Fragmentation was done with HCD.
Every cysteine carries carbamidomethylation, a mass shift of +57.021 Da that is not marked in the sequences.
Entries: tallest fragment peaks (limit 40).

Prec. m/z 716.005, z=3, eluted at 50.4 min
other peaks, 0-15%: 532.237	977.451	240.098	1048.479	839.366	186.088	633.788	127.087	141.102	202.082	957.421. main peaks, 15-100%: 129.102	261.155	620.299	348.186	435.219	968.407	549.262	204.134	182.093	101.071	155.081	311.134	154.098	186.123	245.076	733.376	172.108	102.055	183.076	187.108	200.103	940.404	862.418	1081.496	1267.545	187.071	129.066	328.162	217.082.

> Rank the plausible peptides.
QAQQERDELADEIANSSGKG (prob. 0.99)

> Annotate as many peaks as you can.
101.071 is a1; 102.055 is imm E; 172.108 is a2; 182.093 is b2-H2O; 183.076 is b2-NH3; 186.088 is int AN; 186.123 is y2-H2O; 187.071 is int AD; 187.108 is y2-NH3; 200.103 is b2; 202.082 is int NS; 204.134 is y2; 217.082 is int DE-CO; 245.076 is int DE; 261.155 is y3; 311.134 is b3-NH3; 328.162 is b3; 348.186 is y4; 435.219 is y5; 532.237 is y6-NH3; 549.262 is y6; 620.299 is y7; 633.788 is b11-H2O^2; 733.376 is y8; 839.366 is b7-NH3; 862.418 is y9; 968.407 is b8-NH3; 977.451 is y10; 1048.479 is y11; 1081.496 is b9-NH3; 1267.545 is b11-NH3

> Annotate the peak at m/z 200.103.
m/z 200.103 represents b2, namely the first 2 residues (QA), charge 1+.